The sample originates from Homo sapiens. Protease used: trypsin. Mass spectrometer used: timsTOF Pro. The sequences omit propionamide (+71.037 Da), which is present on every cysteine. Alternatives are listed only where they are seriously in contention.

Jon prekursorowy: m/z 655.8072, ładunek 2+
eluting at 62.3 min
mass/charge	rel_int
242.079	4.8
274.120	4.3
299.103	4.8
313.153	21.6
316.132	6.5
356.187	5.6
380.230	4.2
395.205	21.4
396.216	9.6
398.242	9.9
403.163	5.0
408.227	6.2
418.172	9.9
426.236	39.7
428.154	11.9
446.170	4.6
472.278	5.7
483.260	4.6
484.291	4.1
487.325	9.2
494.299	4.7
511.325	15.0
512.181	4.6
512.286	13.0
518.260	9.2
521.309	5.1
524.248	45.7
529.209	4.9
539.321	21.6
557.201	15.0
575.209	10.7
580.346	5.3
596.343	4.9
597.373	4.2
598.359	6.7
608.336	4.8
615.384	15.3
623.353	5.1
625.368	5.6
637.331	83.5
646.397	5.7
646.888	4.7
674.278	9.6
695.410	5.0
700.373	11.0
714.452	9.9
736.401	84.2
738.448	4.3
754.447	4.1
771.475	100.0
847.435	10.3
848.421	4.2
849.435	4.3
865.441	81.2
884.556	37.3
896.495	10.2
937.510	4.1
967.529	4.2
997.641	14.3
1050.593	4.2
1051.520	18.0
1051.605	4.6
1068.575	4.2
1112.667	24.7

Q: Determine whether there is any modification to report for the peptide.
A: The answer is no.

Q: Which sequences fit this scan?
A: DGSWEVIEGYR
Est. probability: 0.99

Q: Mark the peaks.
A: 395.205 [y3 +GYR], 524.248 [y4 +E], 637.331 [y5 +I], 736.401 [y6 +V], 865.441 [y7 +E], 1051.520 [y8 +W], 446.170 [b4], 575.209 [b5 +E], 674.278 [b6 +V], 847.435 [y7-H2O], 848.421 [y7-NH3], 242.079 [b3-H2O], 428.154 [b4-H2O], 557.201 [b5-H2O], 418.172 [a4], 274.120 [internal-SW], 403.163 [internal-SWE]

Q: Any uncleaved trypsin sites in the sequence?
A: No, none.

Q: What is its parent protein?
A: Glutamate dehydrogenase 2, mitochondrial (GLUD2, P49448), residues 126 to 136; number of other genes with the same peptide: 1.

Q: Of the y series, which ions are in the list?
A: y3, y4, y5, y6, y7 and y8.